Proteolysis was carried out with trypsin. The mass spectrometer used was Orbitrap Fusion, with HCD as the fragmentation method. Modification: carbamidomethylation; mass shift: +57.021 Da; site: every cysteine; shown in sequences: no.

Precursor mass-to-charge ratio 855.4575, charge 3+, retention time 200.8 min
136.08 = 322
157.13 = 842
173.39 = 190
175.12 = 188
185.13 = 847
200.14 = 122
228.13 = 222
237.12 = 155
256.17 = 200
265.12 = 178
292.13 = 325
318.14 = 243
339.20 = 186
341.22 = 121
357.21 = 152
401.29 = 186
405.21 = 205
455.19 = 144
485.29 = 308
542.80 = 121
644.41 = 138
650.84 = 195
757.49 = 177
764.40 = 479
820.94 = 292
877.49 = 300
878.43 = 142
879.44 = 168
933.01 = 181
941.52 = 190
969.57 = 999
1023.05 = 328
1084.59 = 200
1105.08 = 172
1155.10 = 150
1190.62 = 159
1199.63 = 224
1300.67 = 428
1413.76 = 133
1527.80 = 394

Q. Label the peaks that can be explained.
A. 175.12 -> y1 +R, 401.29 -> y3 +IL, 644.41 -> y5 +KD, 757.49 -> y6 +L, 969.57 -> y8 +PD, 485.29 -> y8²⁺, 1084.59 -> y9 +D, 542.80 -> y9²⁺, 1199.63 -> y10 +D, 1300.67 -> y11 +T, 650.84 -> y11²⁺, 1413.76 -> y12 +L, 1527.80 -> y13 +N, 764.40 -> y13²⁺, 820.94 -> y14²⁺ +I, 877.49 -> y15²⁺ +L, 941.52 -> y16²⁺ +Q, 1023.05 -> y17²⁺ +Y, 1155.10 -> y19²⁺ +TY, 1190.62 -> y20²⁺ +A, 185.13 -> b2 +AL, 256.17 -> b3 +A, 357.21 -> b4 +T, 933.01 -> y16-NH3²⁺, 339.20 -> b4-H2O, 157.13 -> a2, 200.14 -> IN-CO internal, 228.13 -> IN internal, 237.12 -> TY-CO internal, 265.12 -> TY internal, 292.13 -> YQ internal, 341.22 -> LIN internal, 405.21 -> YQL internal, 455.19 -> YYQ internal, 136.08 -> imm. Y

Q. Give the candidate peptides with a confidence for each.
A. ALATYYQLINLTDDPDLKDILR
Confidence in the match: 99%

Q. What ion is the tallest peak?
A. Assignment for m/z 969.57: y8, i.e. the last 8 residues (PDLKDILR), charge 1+.

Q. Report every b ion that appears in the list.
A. b2, b3 and b4.

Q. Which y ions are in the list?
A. y1, y3, y5, y6, y8, y9, y10, y11, y12, y13, y14, y15, y16, y17, y19 and y20.